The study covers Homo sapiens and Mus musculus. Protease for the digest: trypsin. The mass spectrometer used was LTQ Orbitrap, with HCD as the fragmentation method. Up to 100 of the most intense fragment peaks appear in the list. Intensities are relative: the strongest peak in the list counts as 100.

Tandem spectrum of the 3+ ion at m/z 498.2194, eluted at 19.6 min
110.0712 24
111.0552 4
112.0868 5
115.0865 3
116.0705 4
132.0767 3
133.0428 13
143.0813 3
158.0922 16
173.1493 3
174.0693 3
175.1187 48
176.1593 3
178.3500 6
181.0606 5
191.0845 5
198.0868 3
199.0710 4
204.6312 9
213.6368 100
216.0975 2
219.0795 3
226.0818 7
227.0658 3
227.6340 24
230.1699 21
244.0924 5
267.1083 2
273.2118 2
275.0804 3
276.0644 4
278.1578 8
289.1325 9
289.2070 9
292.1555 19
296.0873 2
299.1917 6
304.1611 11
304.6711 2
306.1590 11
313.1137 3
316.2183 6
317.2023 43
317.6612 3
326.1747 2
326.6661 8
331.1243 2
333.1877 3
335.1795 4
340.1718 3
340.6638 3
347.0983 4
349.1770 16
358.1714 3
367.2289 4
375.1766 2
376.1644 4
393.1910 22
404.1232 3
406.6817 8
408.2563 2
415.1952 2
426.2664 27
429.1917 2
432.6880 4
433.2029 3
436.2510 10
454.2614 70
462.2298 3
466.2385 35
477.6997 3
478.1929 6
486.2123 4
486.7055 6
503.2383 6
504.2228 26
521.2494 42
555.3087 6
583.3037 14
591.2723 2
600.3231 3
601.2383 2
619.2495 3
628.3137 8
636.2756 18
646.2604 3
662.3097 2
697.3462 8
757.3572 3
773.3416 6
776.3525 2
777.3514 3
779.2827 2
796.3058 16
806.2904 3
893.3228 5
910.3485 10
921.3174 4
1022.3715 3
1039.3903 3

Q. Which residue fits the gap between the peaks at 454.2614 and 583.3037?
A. That is a gap of 129.0423, so it matches glutamate (E) (residue mass 129.0426).

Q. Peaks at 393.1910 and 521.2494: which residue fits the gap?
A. Subtraction gives 128.0584, which matches the residue mass of glutamine (Q) (128.0586).

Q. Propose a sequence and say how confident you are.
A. {"(tmt)-SHENC(cam)DQSMR": 0.99}

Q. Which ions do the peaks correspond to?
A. 110.0712 immonium H, 112.0868 immonium R-NH3, 133.0428 immonium C(cam), 158.0922 y1-NH3, 175.1187 y1, 191.0845 internal SM-CO, 198.0868 internal QS-H2O, 216.0975 internal QS, 219.0795 internal SM, 226.0818 internal EN-H2O, 227.6340 b2 2+, 230.1699 intact tag, 244.0924 internal EN, 267.1083 internal HE, 275.0804 internal NC(cam), 276.0644 internal C(cam)D, 289.1325 y2-NH3, 289.2070 a1, 292.1555 b3 2+, 306.1590 y2, 313.1137 internal DQS-H2O, 317.2023 b1, 331.1243 internal DQS, 340.1718 b4-H2O 2+, 340.6638 b4-NH3 2+, 349.1770 b4 2+, 375.1766 y3-H2O, 376.1644 y3-NH3, 393.1910 y3, 404.1232 internal ENC(cam), 426.2664 a2, 429.1917 b5 2+, 436.2510 b2-H2O, 454.2614 b2, 477.6997 b6-H2O 2+, 478.1929 b6-NH3 2+, 486.7055 b6 2+, 503.2383 y4-H2O, 504.2228 y4-NH3, 521.2494 y4, 555.3087 a3, 583.3037 b3, 619.2495 y5-NH3, 636.2756 y5, 697.3462 b4, 779.2827 y6-NH3, 796.3058 y6, 893.3228 y7-NH3, 910.3485 y7, 1022.3715 y8-NH3, 1039.3903 y8

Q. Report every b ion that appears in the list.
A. b1, b2, b3, b4, b5 and b6.

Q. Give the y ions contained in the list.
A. y1, y2, y3, y4, y5, y6, y7 and y8.

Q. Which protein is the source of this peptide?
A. Serine/threonine-protein kinase 3 (Stk3, Q9JI10, Mus musculus), residues 412 to 421.